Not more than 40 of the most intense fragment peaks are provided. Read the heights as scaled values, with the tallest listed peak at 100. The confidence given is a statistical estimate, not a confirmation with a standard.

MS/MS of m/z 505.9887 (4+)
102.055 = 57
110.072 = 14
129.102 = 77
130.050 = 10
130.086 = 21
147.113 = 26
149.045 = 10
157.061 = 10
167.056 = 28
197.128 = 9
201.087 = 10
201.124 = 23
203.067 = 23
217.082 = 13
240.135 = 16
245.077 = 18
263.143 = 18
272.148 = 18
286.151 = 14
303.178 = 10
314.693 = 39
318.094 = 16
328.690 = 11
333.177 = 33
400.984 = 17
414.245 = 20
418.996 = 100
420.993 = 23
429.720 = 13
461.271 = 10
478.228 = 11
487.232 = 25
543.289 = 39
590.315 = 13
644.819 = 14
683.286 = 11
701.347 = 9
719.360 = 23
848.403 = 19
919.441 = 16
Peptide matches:
#1 REKEISDDEAEEEKGEK [near certain, 99%]
Calculated mass: 2019.9233 Da
Precursor error: +1.2 ppm
Cleavages seen: 13 of 16
Protein: Heat shock protein HSP 90-beta (HSP90AB1, P08238)
Residues: 221-237
Taxon: Homo sapiens
Ion assignments: 102.055 is imm E, 129.102 is y1-H2O, 130.086 is y1-NH3, 147.113 is y1, 263.143 is b4-H2O²⁺, 272.148 is b4²⁺, 286.151 is b2, 318.094 is int(SDD), 328.690 is b5²⁺, 333.177 is y3, 414.245 is b3, 429.720 is b7²⁺, 461.271 is y4, 478.228 is b8-H2O²⁺, 487.232 is b8²⁺, 543.289 is b4, 590.315 is y5, 683.286 is y12²⁺, 701.347 is y6-H2O, 719.360 is y6, 848.403 is y7, 919.441 is y8

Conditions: Species sampled: Homo sapiens. Sample conditions: strain: EBV-transformed B-lymphoblastoid cell line; material: cells; medium: RPMI with 10% fetal calf serum; extract: HLA-DQ bound peptides, anti-DQ affinity purification and acid elution; method: nano-LC C18, Q Exactive data-dependent acquisition, positive mode. Fragmentation was carried out by HCD.